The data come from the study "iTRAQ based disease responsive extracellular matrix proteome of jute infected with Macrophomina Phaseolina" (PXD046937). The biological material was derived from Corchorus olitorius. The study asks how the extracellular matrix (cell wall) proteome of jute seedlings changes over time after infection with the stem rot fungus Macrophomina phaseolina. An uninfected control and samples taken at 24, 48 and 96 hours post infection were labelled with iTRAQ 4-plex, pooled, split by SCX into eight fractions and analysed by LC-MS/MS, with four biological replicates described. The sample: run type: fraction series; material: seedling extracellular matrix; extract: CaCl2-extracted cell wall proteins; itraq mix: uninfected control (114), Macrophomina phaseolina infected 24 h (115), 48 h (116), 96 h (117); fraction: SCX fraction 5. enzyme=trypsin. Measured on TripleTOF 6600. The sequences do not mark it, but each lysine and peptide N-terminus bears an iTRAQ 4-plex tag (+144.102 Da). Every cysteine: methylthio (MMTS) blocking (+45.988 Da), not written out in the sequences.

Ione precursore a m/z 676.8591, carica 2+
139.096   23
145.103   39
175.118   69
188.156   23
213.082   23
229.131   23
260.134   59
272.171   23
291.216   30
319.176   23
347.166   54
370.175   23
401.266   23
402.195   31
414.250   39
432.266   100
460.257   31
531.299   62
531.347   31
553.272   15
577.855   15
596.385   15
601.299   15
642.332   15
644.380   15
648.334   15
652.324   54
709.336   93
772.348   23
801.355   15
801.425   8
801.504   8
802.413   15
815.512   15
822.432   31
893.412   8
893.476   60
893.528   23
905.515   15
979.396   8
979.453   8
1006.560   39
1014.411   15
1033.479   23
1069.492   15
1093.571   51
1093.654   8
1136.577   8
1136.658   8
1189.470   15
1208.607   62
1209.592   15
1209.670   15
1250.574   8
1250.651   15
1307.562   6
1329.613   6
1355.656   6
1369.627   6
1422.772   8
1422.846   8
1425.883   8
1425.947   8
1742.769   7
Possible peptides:
  DSIAIGAFGAMR 0.99
Chemical formula: C56[13C]3H97N16[15N]O17S
Calculated monoisotopic mass: 1351.7040 Da
Precursor mass error: -0.3 ppm
Backbone bonds with an ion: 7 of 11
Protein match: Peptidase S8/S53 domain-containing protein (COLO4_30739, A0A1R3H702)
Protein positions: 293-304
Measured neutral mass: 1351.704 Da
Labelled peaks: 175.118 -> y1 | 260.134 -> b1 | 319.176 -> a2 | 347.166 -> b2 | 432.266 -> a3 | 460.257 -> b3 | 531.299 -> b4 | 644.380 -> b5 | 652.324 -> y6 | 709.336 -> y7 | 822.432 -> y8 | 893.476 -> y9 | 1006.560 -> y10 | 1093.571 -> y11